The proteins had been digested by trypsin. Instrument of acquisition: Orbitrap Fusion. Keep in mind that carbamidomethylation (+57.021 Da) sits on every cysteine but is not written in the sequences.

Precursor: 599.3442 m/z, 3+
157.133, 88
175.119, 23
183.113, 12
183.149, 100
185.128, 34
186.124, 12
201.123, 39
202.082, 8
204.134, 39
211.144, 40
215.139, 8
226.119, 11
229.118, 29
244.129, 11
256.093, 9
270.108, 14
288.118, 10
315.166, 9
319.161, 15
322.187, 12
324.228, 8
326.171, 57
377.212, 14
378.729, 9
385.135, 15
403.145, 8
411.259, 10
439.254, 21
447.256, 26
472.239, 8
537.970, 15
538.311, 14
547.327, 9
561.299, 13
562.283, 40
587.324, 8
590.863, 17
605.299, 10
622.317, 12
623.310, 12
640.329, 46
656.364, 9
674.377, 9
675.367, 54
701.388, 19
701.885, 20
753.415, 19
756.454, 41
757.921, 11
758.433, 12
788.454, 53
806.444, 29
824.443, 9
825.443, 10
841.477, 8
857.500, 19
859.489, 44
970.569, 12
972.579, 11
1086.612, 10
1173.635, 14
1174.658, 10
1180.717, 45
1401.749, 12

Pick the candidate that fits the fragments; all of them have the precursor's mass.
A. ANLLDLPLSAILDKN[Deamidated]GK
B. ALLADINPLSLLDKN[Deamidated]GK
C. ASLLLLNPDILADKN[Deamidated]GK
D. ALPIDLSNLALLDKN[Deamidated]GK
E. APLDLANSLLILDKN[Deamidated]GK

D, ALPIDLSNLALLDKN[Deamidated]GK. The matched b and y ions number 8 for A, 9 for B, 6 for C, 18 for D and 8 for E.

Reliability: confident
Explained peaks:
a2 157.133
b2 185.128
y2-H2O 186.124
y2 204.134
int. LSN 315.166
y3 319.161
int. LPI 324.228
int. PID 326.171
int. LPID 439.254
y4 447.256
int. LDKN[Deamidated] 472.239
y15+++ 537.970
y5 562.283
y11++ 587.324
int. PIDLSN 640.329
y6 675.367
y13++ 701.388
y13++ M+1 701.885
y14++ 757.921
y7 788.454
y15++ 806.444
b8 824.443
b16++ 825.443
y8-H2O 841.477
y8 859.489
y9 972.579
y10 1086.612
y11 1173.635
y13 1401.749